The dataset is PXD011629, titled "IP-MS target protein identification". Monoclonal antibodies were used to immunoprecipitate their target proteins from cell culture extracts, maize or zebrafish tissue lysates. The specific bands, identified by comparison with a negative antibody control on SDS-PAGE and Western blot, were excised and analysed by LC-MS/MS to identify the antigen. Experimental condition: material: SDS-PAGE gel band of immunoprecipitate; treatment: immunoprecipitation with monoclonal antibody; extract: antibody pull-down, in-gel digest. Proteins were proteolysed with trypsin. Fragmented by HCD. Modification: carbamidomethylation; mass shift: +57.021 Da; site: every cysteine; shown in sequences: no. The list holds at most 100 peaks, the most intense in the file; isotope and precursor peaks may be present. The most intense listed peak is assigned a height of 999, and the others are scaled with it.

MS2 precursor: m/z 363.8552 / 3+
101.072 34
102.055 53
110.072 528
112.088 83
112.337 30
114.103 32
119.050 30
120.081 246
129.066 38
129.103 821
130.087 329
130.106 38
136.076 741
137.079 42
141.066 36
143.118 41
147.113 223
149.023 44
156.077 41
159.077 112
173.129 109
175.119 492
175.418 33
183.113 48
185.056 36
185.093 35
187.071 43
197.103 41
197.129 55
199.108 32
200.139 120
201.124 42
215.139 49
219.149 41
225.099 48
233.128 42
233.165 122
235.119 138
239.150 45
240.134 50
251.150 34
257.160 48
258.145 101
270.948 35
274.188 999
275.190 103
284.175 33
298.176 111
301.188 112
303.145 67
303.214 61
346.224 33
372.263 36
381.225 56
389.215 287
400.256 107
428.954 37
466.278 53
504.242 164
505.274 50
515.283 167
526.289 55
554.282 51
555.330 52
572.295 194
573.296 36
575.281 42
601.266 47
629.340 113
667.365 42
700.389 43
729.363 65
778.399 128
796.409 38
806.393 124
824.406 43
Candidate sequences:
* KATVDADDVR | 99%
Molecular formula: C44H76N14O18 | Precursor error: -2.2 ppm | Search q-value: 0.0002 | Order not shown by the fragments: K1-A2
Identified fragments: 175.119 (y1 +R); 274.188 (y2 +V); 389.215 (y3 +D); 504.242 (y4 +D); 575.281 (y5 +A); 200.139 (b2 +KA); 301.188 (b3 +T); 400.256 (b4 +V); 515.283 (b5 +D); 258.145 (b5^2); 257.160 (y2-17); 183.113 (b2-17); 372.263 (a4); 112.088 (imm. R-17); 275.190 (y2 M+1)